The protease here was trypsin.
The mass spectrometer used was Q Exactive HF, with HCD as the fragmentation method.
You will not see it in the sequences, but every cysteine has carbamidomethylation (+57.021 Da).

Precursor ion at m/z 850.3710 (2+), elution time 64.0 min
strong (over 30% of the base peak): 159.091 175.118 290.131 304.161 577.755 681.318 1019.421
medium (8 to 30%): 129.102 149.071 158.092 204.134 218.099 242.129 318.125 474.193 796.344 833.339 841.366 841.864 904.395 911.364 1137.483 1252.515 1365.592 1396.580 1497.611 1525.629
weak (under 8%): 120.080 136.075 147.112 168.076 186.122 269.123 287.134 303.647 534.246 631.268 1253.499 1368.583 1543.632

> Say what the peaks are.
175.118,y1+ +R
304.161,y2+ +E
534.246,y4+ +TE
681.318,y5+ +F
796.344,y6+ +D
911.364,y7+ +D
577.755,y9++ +SR
318.125,b2+ +WM
904.395,b7+
1019.421,b8+ +D
1396.580,b11+ +FTE
1525.629,b12+ +E
158.092,y1-NH3+
287.134,y2-NH3+
1137.483,y9-NH3+
1365.592,y11-NH3+
290.131,a2+
1368.583,a11+
841.366,prec-H2O++
841.864,prec-NH3++
474.193,int. DSRD
120.080,imm. F
159.091,imm. W

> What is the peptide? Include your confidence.
WMIDSRDDFTEER
Chance of being right: 99%

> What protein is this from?
Succinate dehydrogenase [ubiquinone] iron-sulfur subunit, mitochondrial (SDHB, P21912, Homo sapiens), residues 218 to 230.

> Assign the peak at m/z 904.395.
m/z 904.395 = b7+; the first 7 residues (WMIDSRD), charge 1+.

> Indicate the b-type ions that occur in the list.
b2, b7, b8, b11 and b12.

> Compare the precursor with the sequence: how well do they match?
m/z (calc) = 850.3727; error = -2.0 ppm.